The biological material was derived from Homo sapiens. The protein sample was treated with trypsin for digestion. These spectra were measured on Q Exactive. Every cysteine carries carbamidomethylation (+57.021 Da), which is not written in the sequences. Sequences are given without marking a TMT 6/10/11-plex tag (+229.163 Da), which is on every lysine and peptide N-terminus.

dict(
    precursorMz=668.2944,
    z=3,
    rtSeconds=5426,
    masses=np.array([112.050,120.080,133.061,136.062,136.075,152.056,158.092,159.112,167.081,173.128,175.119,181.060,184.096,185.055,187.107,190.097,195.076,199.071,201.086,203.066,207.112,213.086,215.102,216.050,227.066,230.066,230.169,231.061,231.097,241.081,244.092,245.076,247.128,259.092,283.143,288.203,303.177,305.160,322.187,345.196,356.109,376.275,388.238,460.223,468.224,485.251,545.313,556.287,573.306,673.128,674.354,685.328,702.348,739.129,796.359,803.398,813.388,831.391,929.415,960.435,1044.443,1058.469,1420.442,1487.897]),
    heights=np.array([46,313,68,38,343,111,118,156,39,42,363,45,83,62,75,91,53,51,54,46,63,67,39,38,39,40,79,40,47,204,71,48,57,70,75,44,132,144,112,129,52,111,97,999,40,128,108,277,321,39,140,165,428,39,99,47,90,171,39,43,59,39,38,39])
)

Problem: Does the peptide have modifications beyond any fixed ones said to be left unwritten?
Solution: None to report.

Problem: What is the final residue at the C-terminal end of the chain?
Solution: Arginine, symbol R.

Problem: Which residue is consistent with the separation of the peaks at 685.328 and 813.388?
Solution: Measured gap 128.060 versus residue mass 128.059: a match to glutamine (Q).

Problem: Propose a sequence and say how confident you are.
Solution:
  DDIEEEDDQEAYFR (confidence 0.99)

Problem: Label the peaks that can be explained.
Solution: 120.080 [imm. F]; 136.075 [imm. Y]; 158.092 [y1-NH3+]; 175.119 [y1+]; 201.086 [internal EA]; 203.066 [internal DD-CO]; 227.066 [internal ED-H2O]; 230.169 [cleaved tag]; 231.061 [internal DD]; 231.097 [internal EE-CO]; 241.081 [internal EE-H2O]; 244.092 [internal DQ]; 245.076 [internal ED]; 259.092 [internal EE]; 305.160 [y2-NH3+]; 322.187 [y2+]; 345.196 [b1+]; 460.223 [b2+]; 468.224 [y3-NH3+]; 485.251 [y3+]; 545.313 [a3+]; 556.287 [y4+]; 573.306 [b3+]; 674.354 [a4+]; 685.328 [y5+]; 702.348 [b4+]; 796.359 [y6-NH3+]; 803.398 [a5+]; 813.388 [y6+]; 831.391 [b5+]; 960.435 [b6+]

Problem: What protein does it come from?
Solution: ATP-dependent RNA helicase DDX42 (DDX42, Q86XP3), residues 149 to 162.

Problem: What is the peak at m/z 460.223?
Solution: That's b2+ at m/z 460.223, in other words the first 2 residues (DD), charge 1+.